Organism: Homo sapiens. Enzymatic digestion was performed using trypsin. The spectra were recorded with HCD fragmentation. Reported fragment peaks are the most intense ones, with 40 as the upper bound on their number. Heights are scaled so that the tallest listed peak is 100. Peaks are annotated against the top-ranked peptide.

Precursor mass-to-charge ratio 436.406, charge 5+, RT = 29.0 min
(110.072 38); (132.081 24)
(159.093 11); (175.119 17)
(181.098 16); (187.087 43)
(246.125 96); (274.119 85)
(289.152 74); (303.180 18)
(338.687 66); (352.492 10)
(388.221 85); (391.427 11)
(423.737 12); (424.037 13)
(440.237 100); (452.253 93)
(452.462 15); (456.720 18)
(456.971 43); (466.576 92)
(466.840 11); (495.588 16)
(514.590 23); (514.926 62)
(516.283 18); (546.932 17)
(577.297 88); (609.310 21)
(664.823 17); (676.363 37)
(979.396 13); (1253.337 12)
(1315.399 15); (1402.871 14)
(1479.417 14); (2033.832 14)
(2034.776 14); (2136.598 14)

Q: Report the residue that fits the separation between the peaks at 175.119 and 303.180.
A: The spacing of 128.061 matches glutamine (Q), whose residue mass is 128.059.

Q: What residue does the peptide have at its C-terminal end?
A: Residue: arginine (R).

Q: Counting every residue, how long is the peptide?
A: It has 21 residues.

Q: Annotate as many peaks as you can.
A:
  175.119 y1
  303.180 y2
  440.237 y3
  577.297 y4
  289.152 y4^2+
  676.363 y5
  338.687 y5^2+
  388.221 y6^2+
  423.737 y7^2+
  452.253 y8^2+
  516.283 y10^2+
  274.119 b2
  246.125 a2
  110.072 imm(H)
  159.093 imm(W)

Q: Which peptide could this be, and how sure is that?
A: SWQGDGSPM[Oxidation]ANGAGAVVHHQR
Match confidence: very strong, 99%

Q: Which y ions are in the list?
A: y1, y2, y3, y4, y5, y6, y7, y8 and y10.